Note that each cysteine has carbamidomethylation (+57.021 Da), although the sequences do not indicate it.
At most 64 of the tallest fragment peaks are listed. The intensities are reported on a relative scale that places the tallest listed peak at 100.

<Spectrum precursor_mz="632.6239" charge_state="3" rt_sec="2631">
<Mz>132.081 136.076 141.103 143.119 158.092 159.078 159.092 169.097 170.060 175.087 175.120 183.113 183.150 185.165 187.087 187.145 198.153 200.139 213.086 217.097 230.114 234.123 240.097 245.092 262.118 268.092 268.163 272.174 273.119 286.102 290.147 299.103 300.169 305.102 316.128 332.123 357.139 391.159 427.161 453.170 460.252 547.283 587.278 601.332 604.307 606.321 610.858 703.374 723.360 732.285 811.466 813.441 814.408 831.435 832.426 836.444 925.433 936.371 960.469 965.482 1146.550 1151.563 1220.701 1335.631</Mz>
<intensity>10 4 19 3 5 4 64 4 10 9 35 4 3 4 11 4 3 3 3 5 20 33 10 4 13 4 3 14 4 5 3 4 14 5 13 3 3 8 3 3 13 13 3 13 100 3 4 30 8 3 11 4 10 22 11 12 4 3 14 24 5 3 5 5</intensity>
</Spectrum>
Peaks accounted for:
- y1 +R, 175.120
- y2 +D, 290.147
- y4 +GI, 460.252
- y5 +S, 547.283
- y6 +G, 604.307
- y7 +V, 703.374
- y8 +Q, 831.435
- y9 +E, 960.469
- y10 +W, 1146.550
- b2 +NF, 262.118
- b3 +E, 391.159
- b9, 936.371
- y1-NH3, 158.092
- y2-NH3, 273.119
- y6-NH3, 587.278
- y8-NH3, 814.408
- b2-NH3, 245.092
- b8-H2O, 732.285
- a2, 234.123
- int(SA), 159.078
- int(WE), 316.128
- Imm-W, 159.092
Top candidate: NFEGGSSAWEQVGSGIDR
Reliability: 99%
Runners-up: none found
PTMs: none | Bond coverage: 11 of 17 | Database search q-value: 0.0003 | Source protein: NADH:ubiquinone oxidoreductase 30kDa subunit domain-containing protein (SMACR_00656, A0A8S8ZT10) | Position in protein: 252-269 | Taxon: Sordaria macrospora | Observed mass: 1894.850 Da

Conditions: The sample was taken from Sordaria macrospora. The sample: genotype: wild type; medium: SWG medium. Cleavage enzyme: trypsin. The fragmentation method was HCD, and the measurements were made on Q Exactive HF.